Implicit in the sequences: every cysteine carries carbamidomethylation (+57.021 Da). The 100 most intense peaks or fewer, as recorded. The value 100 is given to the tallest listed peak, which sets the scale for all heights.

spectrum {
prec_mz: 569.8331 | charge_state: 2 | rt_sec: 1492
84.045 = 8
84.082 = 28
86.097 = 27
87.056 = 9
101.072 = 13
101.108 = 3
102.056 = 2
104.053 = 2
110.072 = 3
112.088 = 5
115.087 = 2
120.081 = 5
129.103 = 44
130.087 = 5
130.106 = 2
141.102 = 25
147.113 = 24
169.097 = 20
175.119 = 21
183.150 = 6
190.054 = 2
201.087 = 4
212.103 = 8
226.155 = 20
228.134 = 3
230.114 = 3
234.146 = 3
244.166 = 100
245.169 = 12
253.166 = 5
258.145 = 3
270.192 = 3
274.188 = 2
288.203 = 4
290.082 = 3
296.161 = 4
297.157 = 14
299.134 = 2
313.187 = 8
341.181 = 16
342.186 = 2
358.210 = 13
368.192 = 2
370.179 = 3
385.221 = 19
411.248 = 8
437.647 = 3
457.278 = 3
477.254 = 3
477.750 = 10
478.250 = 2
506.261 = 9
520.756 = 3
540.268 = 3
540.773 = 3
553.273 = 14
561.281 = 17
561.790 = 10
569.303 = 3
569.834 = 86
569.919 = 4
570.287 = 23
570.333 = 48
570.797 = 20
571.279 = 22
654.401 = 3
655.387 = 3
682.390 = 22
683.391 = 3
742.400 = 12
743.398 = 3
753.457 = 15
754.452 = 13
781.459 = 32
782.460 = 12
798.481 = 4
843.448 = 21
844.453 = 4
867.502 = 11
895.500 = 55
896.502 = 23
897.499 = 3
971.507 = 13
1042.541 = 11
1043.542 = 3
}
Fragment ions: y1 +K (147.113) | y2 +P (244.166) | y3 +N (358.210) | y4 +V (457.278) | b2 +LR (270.192) | b3 +D (385.221) | b6 +PSL (682.390) | b7 +V (781.459) | b8 +N (895.500) | y1-H2O (129.103) | y1-NH3 (130.087) | y2-H2O (226.155) | y3-NH3 (341.181) | b2-NH3 (253.166) | b3-NH3 (368.192) | a8 (867.502) | precursor++ (569.834) | internal NP (212.103) | K-NH3 immonium (84.082) | L/I immonium (86.097) | N immonium (87.056) | K immonium (101.108) | R-NH3 immonium (112.088) | y1-H2O M+1 (130.106) | y2 M+1 (245.169) | y3-NH3 M+1 (342.186) | precursor++ M+1 (570.333) | b6 M+1 (683.391) | b7 M+1 (782.460) | b8 M+1 (896.502) | b8 M+2 (897.499)
Sequence: LRDPSLVNPK (99%)
Elemental formula: C50H87N15O15; Cleavages seen: 6 of 9; Measured neutral mass: 1137.652 Da; Order taken from the database: L1-R2, P4-L6

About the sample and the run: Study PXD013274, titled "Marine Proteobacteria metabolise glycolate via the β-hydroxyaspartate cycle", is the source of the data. Taxon: Paracoccus denitrificans PD1222. Recorded for this sample: strain: PD1222; material: cells; time: mid-exponential phase; extract: SDS lysate, tryptic peptides (SP3). Digestion of the proteins employed trypsin. For these measurements the instrument was Q Exactive.